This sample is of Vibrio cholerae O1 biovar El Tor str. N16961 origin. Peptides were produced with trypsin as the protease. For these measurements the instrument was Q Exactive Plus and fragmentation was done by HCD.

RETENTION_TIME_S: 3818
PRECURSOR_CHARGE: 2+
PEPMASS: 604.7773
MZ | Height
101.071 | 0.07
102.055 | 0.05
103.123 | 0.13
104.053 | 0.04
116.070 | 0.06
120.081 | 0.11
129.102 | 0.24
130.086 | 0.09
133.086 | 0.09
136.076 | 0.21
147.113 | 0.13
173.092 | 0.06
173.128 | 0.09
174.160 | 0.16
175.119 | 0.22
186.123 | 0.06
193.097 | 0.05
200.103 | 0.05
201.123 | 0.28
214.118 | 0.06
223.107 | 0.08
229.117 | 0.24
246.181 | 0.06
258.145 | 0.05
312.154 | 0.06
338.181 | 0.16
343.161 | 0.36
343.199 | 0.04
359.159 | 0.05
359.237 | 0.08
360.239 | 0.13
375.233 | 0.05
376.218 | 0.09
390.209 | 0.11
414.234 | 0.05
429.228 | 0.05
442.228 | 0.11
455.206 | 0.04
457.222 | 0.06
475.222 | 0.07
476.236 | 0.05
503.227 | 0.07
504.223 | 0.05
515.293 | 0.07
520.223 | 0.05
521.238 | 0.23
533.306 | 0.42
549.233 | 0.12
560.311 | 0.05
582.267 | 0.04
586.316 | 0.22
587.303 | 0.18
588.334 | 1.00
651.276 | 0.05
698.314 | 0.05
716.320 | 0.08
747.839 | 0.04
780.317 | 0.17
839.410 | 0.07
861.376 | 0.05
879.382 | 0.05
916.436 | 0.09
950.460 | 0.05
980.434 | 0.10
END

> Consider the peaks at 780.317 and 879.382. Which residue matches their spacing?
A residue mass of 99.068, that of valine (V), matches the observed gap of 99.065.

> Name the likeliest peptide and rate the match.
{"VETVEEEM[Oxidation]AR": "99%"}

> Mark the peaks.
175.119 y1, 651.276 y5, 780.317 y6, 879.382 y7, 980.434 y8, 229.117 b2, 429.228 b4, 504.223 y4-18, 716.320 y6-64, 861.376 y7-18, 916.436 y8-64, 312.154 b3-18, 201.123 a2, 102.055 imm. E, 104.053 imm. M

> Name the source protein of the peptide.
Cholera toxin transcriptional activator (toxR, P15795), residues 123 to 132.

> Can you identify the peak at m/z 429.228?
m/z 429.228 is labelled b4, which refers to the first 4 residues (VETV), charge 1+.